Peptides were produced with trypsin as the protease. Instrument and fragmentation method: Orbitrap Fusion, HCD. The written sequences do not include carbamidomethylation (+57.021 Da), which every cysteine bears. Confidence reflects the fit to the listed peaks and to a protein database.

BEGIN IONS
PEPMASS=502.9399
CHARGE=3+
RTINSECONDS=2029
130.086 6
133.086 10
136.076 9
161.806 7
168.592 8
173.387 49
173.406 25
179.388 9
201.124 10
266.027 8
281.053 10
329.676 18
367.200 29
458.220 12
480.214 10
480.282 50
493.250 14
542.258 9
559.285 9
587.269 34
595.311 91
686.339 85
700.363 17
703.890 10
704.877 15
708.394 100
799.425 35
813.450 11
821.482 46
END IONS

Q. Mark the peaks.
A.
mz,ion
367.200,y3 +GYK
480.282,y4 +I
595.311,y5 +D
708.394,y6 +L
821.482,y7 +L
458.220,b4
587.269,b5 +E
686.339,b6 +V
799.425,b7 +L
130.086,y1-NH3
136.076,immonium Y

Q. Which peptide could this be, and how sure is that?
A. VDKDEVLLDIGYK
Est. probability: 99%
Alternatives: nothing close

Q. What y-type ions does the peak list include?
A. y3, y4, y5, y6 and y7.

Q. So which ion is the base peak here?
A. m/z 708.394 = y6; the last 6 residues (LDIGYK), charge 1+.

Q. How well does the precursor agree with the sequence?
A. Calculated m/z 502.9399 implies an error of +0.1 ppm.

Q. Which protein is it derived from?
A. 30S ribosomal protein S1 (rpsA, A0A0D8FSJ1), residues 53 to 65.